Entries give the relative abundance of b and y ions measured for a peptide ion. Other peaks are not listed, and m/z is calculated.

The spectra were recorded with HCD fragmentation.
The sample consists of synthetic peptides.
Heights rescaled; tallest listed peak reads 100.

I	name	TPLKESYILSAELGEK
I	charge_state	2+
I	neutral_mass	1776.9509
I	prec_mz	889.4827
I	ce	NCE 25
M/Z|rel_int (%)|annotation
1209.6361|100|y11+
733.3727|50|y7+
790.4325|50|y14++
846.4567|50|y8+
1045.5928|50|b9+
1338.6787|50|y12+

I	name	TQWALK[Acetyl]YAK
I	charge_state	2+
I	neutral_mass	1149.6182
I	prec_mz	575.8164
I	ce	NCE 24
M/Z|rel_int (%)|annotation
921.5193|100|y7+
230.1135|58|b2+
735.4399|27|y6+
664.4028|10|y5+
551.3188|8|y4+
416.1928|7|b3+
461.2633|5|y7++
147.1128|4|y1+
381.2133|4|y3+
487.2299|4|b4+
525.2925|3|y8++
218.1499|2|y2+
770.4196|2|b6+
933.4829|1|b7+

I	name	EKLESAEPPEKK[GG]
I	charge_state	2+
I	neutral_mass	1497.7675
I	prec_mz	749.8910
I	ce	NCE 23
M/Z|rel_int (%)|annotation
712.3988|100|y5+
787.3832|63|b7+
999.5106|23|y8+
1241.6372|22|y10+
841.4414|19|y6+
1128.5531|19|y9+
912.4785|15|y7+
500.2715|14|b4+
389.2507|13|y2+
371.2289|12|b3+
658.3406|10|b6+
621.3223|9|y10++
685.3698|8|y11++
587.3035|5|b5+
1110.5314|5|b10+